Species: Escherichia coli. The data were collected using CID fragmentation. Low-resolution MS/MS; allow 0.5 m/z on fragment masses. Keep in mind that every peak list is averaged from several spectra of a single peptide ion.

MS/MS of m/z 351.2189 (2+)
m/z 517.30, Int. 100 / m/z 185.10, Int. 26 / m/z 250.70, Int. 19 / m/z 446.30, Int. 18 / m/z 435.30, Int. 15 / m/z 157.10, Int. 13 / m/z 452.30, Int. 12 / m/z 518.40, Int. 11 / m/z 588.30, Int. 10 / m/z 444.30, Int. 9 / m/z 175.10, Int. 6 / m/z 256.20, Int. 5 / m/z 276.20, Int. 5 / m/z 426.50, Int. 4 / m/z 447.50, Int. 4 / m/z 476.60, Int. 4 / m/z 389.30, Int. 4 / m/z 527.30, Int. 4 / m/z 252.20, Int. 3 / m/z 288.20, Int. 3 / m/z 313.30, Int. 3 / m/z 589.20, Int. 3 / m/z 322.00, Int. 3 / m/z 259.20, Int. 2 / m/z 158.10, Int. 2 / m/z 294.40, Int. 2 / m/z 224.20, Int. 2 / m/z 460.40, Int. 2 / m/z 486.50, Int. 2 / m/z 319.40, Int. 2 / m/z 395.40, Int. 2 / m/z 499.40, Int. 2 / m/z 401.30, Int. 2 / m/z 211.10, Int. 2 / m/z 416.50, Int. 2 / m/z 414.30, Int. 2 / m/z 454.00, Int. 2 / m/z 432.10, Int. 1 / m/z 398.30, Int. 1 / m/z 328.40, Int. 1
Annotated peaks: 175.10 y1 +R, 276.20 y2 +T, 389.30 y3 +I, 446.30 y4 +G, 517.30 y5 +A, 588.30 y6 +A, 185.10 b2 +LA, 256.20 b3 +A, 313.30 b4 +G, 527.30 b6 +IT, 157.10 y1-H2O or a2, 518.40 y5 13C, 589.20 y6 13C
Suggested sequence: LAAGITR
Assignment confidence: confident
Molecular formula: C30H56N10O9 | Theoretical neutral mass: 700.4232 Da | Intensity explained: 66% | Backbone bonds with an ion: 6 of 6 | Taxon: Escherichia coli | Residues the ladder does not order: none